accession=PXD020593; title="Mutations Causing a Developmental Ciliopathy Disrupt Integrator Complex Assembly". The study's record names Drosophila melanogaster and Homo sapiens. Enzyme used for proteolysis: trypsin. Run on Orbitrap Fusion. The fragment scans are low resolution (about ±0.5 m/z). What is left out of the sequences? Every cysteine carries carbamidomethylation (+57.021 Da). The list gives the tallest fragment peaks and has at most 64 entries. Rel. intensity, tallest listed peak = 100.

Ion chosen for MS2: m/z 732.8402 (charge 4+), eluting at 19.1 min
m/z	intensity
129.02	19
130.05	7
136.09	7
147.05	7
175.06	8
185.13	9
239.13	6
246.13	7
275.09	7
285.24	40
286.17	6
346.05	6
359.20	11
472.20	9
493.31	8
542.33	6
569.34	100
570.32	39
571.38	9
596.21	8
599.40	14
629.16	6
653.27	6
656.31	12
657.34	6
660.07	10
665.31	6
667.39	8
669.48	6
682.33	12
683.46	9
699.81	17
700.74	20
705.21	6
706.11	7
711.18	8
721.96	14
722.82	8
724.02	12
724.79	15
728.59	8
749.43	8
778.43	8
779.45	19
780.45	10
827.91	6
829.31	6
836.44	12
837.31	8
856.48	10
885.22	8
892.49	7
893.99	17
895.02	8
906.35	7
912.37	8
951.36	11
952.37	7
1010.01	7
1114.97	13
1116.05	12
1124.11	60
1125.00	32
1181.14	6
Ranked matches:
1. RKQEATDRPDGGMDNDDDDDIPLLAR - 0.99
PTMs: none | Molecular formula: C117H190N38O48S | Theoretical neutral mass: 2927.3315 Da | Error: +0.1 ppm | Matched intensity: 58% | Bonds covered: 17 of 25 | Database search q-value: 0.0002 | Source protein: DNA topoisomerase 1 (Top1, P30189) | Location: 337-362 | Species: Drosophila melanogaster | Precursor neutral mass: 2927.332 Da | Residues the ladder does not order: R1-K2, Q3-E4, A5-D7, P9-D10, D14-N15
Labelled peaks:
* 129.02 = a1
* 175.06 = y1
* 246.13 = y2
* 285.24 = b2
* 359.20 = y3
* 472.20 = y4
* 493.31 = b8++
* 542.33 = b4
* 569.34 = y5
* 570.32 = y5 M+1
* 596.21 = b5-NH3 or b16+++
* 599.40 = b10++
* 656.31 = b12++
* 665.31 = y6-NH3
* 682.33 = y6
* 700.74 = y19+++
* 721.96 = b13++
* 779.45 = b14++ or y7-H2O
* 829.31 = b7
* 836.44 = b15++
* 893.99 = b16++
* 912.37 = y8
* 951.36 = b17++
* 1114.97 = b20-H2O++
* 1124.11 = b20++